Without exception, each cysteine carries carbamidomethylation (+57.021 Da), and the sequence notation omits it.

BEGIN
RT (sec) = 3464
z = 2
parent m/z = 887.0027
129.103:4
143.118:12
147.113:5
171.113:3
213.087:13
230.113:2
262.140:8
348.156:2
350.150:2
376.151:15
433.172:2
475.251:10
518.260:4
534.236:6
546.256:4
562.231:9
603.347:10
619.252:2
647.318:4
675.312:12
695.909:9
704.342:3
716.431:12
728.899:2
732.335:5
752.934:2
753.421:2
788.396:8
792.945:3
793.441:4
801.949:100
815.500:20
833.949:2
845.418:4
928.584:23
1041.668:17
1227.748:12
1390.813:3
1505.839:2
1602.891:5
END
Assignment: GIPDYWLIVLKNVDK
Probability correct: 99%
PTMs: none; Explained intensity: 93%; Backbone bonds with an ion: 12 of 14; Neutral mass: 1771.991 Da
Marked peaks: 129.103 is y1-H2O+; 143.118 is a2+; 147.113 is y1+; 171.113 is b2+; 213.087 is internal PD; 262.140 is y2+; 350.150 is internal YW; 376.151 is internal PDY; 475.251 is y4+; 518.260 is a5+; 546.256 is b5+; 562.231 is internal PDYW; 603.347 is y5+; 675.312 is internal PDYWL; 695.909 is y11++; 704.342 is a6+; 716.431 is y6+; 732.335 is b6+; 753.421 is y12++; 788.396 is internal PDYWLI; 792.945 is y13-H2O++; 793.441 is y13-NH3++; 801.949 is y13++; 815.500 is y7+; 845.418 is b7+; 928.584 is y8+; 1041.668 is y9+; 1227.748 is y10+; 1390.813 is y11+; 1505.839 is y12+; 1602.891 is y13+

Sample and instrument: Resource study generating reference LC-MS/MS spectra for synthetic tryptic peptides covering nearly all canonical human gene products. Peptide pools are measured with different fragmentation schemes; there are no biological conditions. The sample: run type: standard. The data were collected using HCD fragmentation. Origin: chemical peptide synthesis.